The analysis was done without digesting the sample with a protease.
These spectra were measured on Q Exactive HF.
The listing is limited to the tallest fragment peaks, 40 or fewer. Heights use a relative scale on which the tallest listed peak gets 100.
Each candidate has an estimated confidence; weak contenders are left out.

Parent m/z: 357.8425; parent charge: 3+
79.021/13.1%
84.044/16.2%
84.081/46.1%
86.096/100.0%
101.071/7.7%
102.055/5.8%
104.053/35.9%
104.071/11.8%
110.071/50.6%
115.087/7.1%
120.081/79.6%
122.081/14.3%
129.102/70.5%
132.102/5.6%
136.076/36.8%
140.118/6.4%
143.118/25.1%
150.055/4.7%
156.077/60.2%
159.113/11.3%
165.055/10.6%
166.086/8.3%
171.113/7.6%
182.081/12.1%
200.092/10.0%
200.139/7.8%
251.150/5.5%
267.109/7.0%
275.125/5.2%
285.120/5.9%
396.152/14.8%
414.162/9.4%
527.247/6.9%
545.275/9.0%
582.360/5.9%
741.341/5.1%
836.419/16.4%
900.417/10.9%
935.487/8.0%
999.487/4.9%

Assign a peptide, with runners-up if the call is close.
MAKDVIEEH
Confidence: 0.99
Not ruled out: nothing close

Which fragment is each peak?
imm E-H2O at 84.04, imm K-NH3 at 84.08, imm L/I at 86.10, imm E at 102.06, imm M at 104.05, imm H at 110.07, y1 at 156.08, y2-H2O at 267.11, y2 at 285.12, y3-H2O at 396.15, y3 at 414.16, y4 at 527.25, b5 at 545.28, y6 at 741.34

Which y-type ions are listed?
y1, y2, y3, y4 and y6.